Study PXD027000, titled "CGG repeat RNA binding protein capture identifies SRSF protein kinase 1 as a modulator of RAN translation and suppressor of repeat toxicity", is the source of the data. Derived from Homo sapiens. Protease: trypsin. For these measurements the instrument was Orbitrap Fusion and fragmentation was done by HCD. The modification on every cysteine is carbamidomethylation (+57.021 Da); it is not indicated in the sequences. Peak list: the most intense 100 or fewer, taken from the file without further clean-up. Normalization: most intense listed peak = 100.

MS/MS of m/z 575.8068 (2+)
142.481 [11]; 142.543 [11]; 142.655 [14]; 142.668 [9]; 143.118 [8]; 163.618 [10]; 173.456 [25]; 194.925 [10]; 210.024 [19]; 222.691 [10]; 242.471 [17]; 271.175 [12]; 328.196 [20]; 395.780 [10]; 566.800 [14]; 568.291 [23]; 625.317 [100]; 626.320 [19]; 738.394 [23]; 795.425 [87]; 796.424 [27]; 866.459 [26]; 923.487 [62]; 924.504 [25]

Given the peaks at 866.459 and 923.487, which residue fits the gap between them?
The difference is 57.028, which corresponds to glycine (G), residue mass 57.021.

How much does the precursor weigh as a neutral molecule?
M = (m/z − 1.00728) × 2 = 1149.599 Da.

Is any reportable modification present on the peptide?
Yes, the peptide has a heavy SILAC label on R13.

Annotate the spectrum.
precursor-H2O++ 566.80 | y5+ 568.29 | y6+ 625.32 | y6+ iso1 626.32 | y7+ 738.39 | y8+ 795.43 | y8+ iso1 796.42 | y9+ 866.46 | y10+ 923.49

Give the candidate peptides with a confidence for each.
GGIGAGLGGGLCR[Label:13C(6)], 99%

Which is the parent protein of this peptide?
BTB/POZ domain-containing protein KCTD5 (KCTD5, Q9NXV2), residues 14 to 26.

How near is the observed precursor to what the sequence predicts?
The calculated m/z comes out at 575.8083, for an error of -2.6 ppm.

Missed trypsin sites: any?
None.